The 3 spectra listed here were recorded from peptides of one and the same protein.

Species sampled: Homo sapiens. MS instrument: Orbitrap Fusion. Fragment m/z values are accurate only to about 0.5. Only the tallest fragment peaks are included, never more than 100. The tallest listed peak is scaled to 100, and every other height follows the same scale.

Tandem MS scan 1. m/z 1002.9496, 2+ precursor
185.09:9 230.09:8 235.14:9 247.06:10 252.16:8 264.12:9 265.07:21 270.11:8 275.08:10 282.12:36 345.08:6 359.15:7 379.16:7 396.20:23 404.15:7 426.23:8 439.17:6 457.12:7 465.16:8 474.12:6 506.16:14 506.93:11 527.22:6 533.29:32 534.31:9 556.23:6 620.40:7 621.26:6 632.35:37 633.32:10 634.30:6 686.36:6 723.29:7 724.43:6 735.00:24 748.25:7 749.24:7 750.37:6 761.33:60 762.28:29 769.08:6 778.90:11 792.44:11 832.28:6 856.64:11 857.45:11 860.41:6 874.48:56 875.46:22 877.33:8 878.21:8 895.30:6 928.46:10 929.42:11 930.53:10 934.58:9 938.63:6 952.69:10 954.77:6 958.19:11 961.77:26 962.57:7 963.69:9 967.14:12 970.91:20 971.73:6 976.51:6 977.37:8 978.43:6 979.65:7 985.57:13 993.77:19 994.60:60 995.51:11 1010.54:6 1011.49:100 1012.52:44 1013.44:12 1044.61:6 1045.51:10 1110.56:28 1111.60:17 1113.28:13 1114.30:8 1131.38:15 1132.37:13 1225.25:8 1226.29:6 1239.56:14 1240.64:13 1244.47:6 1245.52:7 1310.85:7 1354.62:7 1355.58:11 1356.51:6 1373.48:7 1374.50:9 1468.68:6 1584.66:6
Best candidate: EYEDNDEVHIEVHNPR(+10)
P(correct): 99%
Ion assignments: [(185.09, "y1"), (282.12, "y2"), (396.20, "y3"), (533.29, "y4"), (632.35, "y5"), (761.33, "y6"), (874.48, "y7"), (1011.49, "y8"), (506.16, "y8(2+)"), (1110.56, "y9"), (1239.56, "y10"), (620.40, "y10(2+)"), (1354.62, "y11"), (1468.68, "y12"), (735.00, "y12(2+)"), (792.44, "y13(2+)"), (938.63, "y15(2+)"), (895.30, "b7"), (1131.38, "b9"), (1244.47, "b10"), (1373.48, "b11"), (264.12, "y2-H2O"), (379.16, "y3-NH3"), (857.45, "y7-NH3"), (929.42, "y15-H2O(2+)"), (275.08, "b2-H2O"), (404.15, "b3-H2O"), (748.25, "b6-H2O"), (877.33, "b7-H2O"), (977.37, "b8-NH3"), (1113.28, "b9-H2O"), (1355.58, "b11-H2O"), (265.07, "a2 or y2-NH3"), (993.77, "prec-H2O(2+)"), (534.31, "y4 iso1"), (633.32, "y5 iso1"), (762.28, "y6 iso1"), (875.46, "y7 iso1"), (978.43, "b8-NH3 iso1"), (1012.52, "y8 iso1"), (1111.60, "y9 iso1"), (1114.30, "b9-H2O iso1"), (1132.37, "b9 iso1"), (1240.64, "y10 iso1")]

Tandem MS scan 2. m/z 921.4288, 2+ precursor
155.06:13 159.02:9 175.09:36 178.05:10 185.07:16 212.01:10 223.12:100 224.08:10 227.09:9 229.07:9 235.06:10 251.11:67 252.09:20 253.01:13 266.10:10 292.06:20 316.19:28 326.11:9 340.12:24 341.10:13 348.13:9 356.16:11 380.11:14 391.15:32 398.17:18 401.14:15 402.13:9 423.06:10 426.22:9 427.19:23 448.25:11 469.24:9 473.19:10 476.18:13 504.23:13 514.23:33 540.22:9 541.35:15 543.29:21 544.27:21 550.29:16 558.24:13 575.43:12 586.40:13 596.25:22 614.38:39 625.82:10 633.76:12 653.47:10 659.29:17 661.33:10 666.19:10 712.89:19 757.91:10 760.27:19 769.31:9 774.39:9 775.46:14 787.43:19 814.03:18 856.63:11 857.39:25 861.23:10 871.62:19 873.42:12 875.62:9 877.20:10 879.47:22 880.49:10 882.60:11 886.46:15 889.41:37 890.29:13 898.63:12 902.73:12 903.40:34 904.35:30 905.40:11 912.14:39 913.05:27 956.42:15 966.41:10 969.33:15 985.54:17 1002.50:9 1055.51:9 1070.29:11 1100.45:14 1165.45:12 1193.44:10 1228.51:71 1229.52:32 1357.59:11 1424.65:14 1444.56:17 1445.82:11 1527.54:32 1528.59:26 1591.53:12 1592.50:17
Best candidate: HIM(ox)SEPEEITTMSGQK(+8)
P(correct): 99%
Ion assignments: [(155.06, "y1"), (340.12, "y3"), (427.19, "y4"), (558.24, "y5"), (659.29, "y6"), (760.27, "y7"), (873.42, "y8"), (1002.50, "y9"), (1228.51, "y11"), (1357.59, "y12"), (1444.56, "y13"), (1591.53, "y14"), (251.11, "b2"), (398.17, "b3"), (614.38, "b5"), (969.33, "b8"), (266.10, "y2-NH3"), (540.22, "y5-H2O"), (380.11, "b3-H2O"), (596.25, "b5-H2O"), (1165.45, "b10-H2O"), (223.12, "a2"), (912.14, "prec-H2O(2+)"), (1229.52, "y11 iso1")]

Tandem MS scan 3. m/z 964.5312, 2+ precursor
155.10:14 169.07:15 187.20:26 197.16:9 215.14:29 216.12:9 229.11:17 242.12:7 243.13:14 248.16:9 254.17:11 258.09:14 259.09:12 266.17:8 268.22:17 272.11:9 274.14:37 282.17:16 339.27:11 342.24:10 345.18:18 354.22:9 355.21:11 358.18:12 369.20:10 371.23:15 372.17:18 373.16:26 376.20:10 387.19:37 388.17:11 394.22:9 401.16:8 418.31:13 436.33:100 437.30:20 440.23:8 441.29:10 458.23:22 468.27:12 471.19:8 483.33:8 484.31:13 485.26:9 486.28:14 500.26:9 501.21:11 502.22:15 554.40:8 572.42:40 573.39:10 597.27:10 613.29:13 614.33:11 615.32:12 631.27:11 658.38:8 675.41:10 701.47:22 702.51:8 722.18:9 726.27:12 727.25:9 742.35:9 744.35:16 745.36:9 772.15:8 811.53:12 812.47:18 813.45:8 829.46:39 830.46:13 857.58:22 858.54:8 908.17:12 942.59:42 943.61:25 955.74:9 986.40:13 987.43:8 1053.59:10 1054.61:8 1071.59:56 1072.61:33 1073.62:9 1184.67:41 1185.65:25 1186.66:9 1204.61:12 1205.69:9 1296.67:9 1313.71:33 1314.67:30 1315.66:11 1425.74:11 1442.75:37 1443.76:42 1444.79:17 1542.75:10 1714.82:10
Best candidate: LTGDVEELEIQEK(+8)PALK(+8)
P(correct): 99%
Ion assignments: [(155.10, "y1"), (268.22, "y2"), (339.27, "y3"), (436.33, "y4"), (572.42, "y5"), (701.47, "y6"), (829.46, "y7"), (942.59, "y8"), (1071.59, "y9"), (1184.67, "y10"), (1313.71, "y11"), (1442.75, "y12"), (722.18, "y12(2+)"), (908.17, "y16(2+)"), (215.14, "b2"), (272.11, "b3"), (387.19, "b4"), (486.28, "b5"), (615.32, "b6"), (744.35, "b7"), (986.40, "b9"), (418.31, "y4-H2O"), (554.40, "y5-H2O"), (811.53, "y7-H2O"), (812.47, "y7-NH3"), (1053.59, "y9-H2O"), (1425.74, "y12-NH3"), (197.16, "b2-H2O"), (254.17, "b3-H2O"), (369.20, "b4-H2O"), (468.27, "b5-H2O"), (597.27, "b6-H2O"), (726.27, "b7-H2O"), (187.20, "a2"), (458.23, "a5"), (955.74, "prec-H2O(2+)"), (388.17, "b4 iso1"), (437.30, "y4 iso1"), (573.39, "y5 iso1"), (702.51, "y6 iso1"), (745.36, "b7 iso1"), (813.45, "y7-NH3 iso1"), (830.46, "y7 iso1"), (943.61, "y8 iso1"), (987.43, "b9 iso1"), (1072.61, "y9 iso1"), (1185.65, "y10 iso1"), (1314.67, "y11 iso1")]

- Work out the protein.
  Cleavage and polyadenylation specificity factor subunit 3 (CPSF3, Q9UKF6).

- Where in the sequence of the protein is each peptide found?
  HIMSEPEEITTMSGQK (366-381), EYEDNDEVHIEVHNPR (434-449), LTGDVEELEIQEKPALK (533-549).

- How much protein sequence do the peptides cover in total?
  A total of 49 of 684 residues (7%).